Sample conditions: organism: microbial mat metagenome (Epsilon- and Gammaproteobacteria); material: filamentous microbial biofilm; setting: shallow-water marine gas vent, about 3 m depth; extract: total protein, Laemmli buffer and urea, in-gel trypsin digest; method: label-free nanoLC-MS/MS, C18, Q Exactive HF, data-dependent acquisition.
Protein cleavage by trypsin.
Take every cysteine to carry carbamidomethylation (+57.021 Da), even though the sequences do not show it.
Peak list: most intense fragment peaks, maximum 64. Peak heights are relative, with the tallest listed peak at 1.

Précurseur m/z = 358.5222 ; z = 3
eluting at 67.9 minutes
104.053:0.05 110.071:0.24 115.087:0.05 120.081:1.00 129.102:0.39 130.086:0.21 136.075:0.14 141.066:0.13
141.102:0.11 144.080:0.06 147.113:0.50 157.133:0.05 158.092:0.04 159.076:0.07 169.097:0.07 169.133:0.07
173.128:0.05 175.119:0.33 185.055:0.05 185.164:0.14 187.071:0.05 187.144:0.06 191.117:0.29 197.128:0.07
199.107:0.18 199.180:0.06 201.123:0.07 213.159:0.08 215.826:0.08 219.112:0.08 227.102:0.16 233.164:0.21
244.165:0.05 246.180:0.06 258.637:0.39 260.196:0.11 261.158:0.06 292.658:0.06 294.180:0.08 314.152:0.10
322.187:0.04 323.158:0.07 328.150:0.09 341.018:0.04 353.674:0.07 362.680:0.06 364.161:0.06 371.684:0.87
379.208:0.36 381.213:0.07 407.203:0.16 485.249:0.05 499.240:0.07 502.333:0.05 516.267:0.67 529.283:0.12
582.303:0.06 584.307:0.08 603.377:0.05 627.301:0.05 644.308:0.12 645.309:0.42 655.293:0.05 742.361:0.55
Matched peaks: 120.081 [immonium F]; 371.684 [y6^2]; 516.267 [y4]; 742.361 [y6]; 645.309 [y5]; 258.637 [y4^2]; 379.208 [y3]; 175.119 [y1]; 191.117 [int(FA-28)]; 110.071 [immonium H]; 233.164 [a2]; 199.107 [int(PE-28)]; 407.203 [y7^2]; 227.102 [int(PE)]; 141.102 [int(AP-28)]; 314.152 [y5-18^2]; 219.112 [int(FA)]; 323.158 [y5^2]; 169.097 [int(AP)]; 499.240 [y4-17]; 364.161 [int(PEH)]; 261.158 [b2]; 362.680 [y6-18^2]; 627.301 [y5-18]; 322.187 [y2]; 158.092 [y1-17]
Proposed peptides:
* IFAPEHGFR (0.99)
Formula: C51H72N14O12
Precursor error: -0.6 ppm
Share of listed intensity explained: 65%
Backbone bonds with an ion: 7 of 8
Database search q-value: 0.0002
Order not shown by the fragments: I1-F2